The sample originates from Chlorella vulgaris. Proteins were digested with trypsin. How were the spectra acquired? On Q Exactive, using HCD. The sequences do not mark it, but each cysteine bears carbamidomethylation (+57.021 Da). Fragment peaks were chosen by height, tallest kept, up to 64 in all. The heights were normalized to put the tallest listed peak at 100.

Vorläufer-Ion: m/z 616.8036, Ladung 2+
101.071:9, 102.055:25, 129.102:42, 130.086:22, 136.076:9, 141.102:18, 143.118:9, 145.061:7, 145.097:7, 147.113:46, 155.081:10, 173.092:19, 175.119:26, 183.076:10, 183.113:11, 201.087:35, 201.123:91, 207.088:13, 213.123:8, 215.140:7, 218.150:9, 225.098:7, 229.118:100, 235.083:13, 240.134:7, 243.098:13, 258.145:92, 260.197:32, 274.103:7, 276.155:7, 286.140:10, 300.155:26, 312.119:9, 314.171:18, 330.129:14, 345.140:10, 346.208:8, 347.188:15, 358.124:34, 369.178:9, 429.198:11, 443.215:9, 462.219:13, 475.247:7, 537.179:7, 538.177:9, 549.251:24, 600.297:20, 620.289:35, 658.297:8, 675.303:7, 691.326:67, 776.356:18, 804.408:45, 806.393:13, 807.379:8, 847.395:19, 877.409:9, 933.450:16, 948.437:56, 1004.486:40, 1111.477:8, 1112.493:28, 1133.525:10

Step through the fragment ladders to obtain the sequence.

A neutral mass of 1231.593 Da follows from the precursor at m/z 616.8036 with charge 2+.

Beginning at water plus a proton (19.018), read the y ions from the C-terminus:
y1 147.113: +128.095 = K
y2 276.155: +129.042 = E
y 462.219: +186.064 = a gap that fits W, or A + D, or E + G (order open)
y 549.251: +87.032 = S
y 620.289: +71.038 = A
y 691.326: +71.037 = A
y 804.408: +113.082 = L/I
y 933.450: +129.042 = E
y 1004.486: +71.036 = A
y 1133.525: +129.039 = E
The whole peptide (MH+) lies 99.07 above the last y ion, matching V

b series, N-terminal residue first, counted from a proton (1.007):
b2 229.118: +228.111 = a gap that fits D + L/I, or E + V, or M + P (order open)
b3 300.155: +71.037 = A
b4 429.198: +129.043 = E

Together the steps give VEAELAAS[gap 186.064]EK, with each open stretch written as its mass. Mass does not tell L from I, so L stands for either.

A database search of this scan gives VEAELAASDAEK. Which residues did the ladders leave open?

186.064: DA, 186.064 by calculation
Total: 1231.593 Da calculated, 1231.593 Da from the precursor.

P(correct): 99%
Ion assignments: 102.055 (imm. E) | 129.102 (y1-H2O) | 130.086 (y1-NH3) | 147.113 (y1) | 173.092 (EA-CO internal) | 183.076 (EA-H2O internal) | 201.087 (EA internal) | 201.123 (a2) | 229.118 (b2) | 258.145 (y2-H2O) | 274.103 (ASD internal) | 276.155 (y2) | 300.155 (b3) | 312.119 (EAE-H2O internal) | 314.171 (AEL internal) | 330.129 (EAE internal) | 345.140 (AASD internal) | 429.198 (b4) | 443.215 (EAEL internal) | 462.219 (y4) | 549.251 (y5) | 620.289 (y6) | 691.326 (y7) | 804.408 (y8) | 933.450 (y9) | 1004.486 (y10) | 1133.525 (y11)